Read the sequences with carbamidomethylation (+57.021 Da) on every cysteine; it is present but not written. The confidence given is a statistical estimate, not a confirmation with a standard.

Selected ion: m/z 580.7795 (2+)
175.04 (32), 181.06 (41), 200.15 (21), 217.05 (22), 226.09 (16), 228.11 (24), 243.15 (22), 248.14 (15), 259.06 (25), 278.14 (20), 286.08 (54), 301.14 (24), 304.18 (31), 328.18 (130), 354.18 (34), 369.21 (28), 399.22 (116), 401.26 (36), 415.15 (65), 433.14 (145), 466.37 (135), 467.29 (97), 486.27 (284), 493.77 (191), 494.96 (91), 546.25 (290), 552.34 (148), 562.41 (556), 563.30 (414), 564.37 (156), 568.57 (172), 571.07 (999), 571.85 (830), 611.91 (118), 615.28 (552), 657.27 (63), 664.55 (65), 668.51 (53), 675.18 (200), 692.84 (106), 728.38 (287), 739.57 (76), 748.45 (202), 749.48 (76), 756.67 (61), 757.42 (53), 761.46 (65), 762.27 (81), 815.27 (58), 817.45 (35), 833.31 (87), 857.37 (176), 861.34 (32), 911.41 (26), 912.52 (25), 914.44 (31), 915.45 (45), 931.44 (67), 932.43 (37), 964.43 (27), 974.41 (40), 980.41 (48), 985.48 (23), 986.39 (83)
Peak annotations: 615.28 y5 | 546.25 b5 | 728.38 y6 | 486.27 y4 | 675.18 b6 | 493.77 y8 2+ | 857.37 y7 | 433.14 b4 | 328.18 y2 | 399.22 y3 | 833.31 b8 | 986.39 y8 | 762.27 b7 | 415.15 b4-H2O | 657.27 b6-H2O | 815.27 b8-H2O | 286.08 b3-H2O | 980.41 b9 | 181.06 y1 | 175.04 b2 | 304.18 b3
Best match: SSEEIESAFR[+6.0201] (secure, 99%)
Precursor mass error: -0.7 ppm; Matched intensity: 37%; Bonds covered: 8 of 9; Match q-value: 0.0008; Observed mass: 1159.544 Da

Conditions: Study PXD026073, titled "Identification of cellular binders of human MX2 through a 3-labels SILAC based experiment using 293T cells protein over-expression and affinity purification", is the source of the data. Source organism: Homo sapiens. Conditions of this sample: strain: 293T; material: cell lysate; extract: streptavidin affinity purification. Proteolysis was carried out with trypsin. For these measurements the instrument was LTQ Orbitrap Velos. Fragment masses are of low resolution, good to about 0.5 m/z.